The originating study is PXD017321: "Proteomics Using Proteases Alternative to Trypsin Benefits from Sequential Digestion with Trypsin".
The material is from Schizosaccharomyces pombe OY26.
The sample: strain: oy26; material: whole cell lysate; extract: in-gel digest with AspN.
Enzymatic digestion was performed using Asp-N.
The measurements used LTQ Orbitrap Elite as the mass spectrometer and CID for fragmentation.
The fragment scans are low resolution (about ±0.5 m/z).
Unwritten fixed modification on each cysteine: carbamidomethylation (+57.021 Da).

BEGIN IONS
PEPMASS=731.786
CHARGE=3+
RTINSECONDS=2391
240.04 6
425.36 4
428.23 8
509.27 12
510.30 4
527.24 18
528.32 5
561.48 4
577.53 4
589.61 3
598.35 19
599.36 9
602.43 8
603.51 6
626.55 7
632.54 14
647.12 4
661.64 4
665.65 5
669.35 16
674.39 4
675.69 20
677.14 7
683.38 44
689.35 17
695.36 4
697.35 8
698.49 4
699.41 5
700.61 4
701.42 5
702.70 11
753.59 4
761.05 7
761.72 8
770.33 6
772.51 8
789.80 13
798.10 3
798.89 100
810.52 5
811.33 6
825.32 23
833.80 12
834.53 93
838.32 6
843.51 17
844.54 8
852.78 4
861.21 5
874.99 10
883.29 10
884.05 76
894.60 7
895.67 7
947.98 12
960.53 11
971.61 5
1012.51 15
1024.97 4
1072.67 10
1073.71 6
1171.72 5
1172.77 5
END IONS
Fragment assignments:
y17(2+): 798.89
y19(2+): 884.05
b22(3+) or y7-18: 683.38
b6: 598.35
b5: 527.24
y9: 843.51
y21(2+): 1012.51
y20(2+): 947.98
b5-18: 509.27
y18(2+): 833.80
b21(2+): 960.53
y11: 1072.67
y19-17(2+) or y19-18(2+): 874.99
b6 13C: 599.36
y8: 772.51
y6: 602.43
b4: 428.23
y9 13C: 844.54
b10: 894.60
y11 13C: 1073.71
y10: 971.61
y12: 1171.72
y7: 701.42
b5 13C: 528.32
b12(2+): 561.48
b7: 695.36
First choice: AVEKVAPGAAKVTKAAVKAGAKK
Conf.: 0.99
Modified residues: none
Share of listed intensity explained: 55%
Backbone bonds with an ion: 15 of 22
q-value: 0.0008
Residues the ladder does not order: A1-V2, G8-A10, K18-A21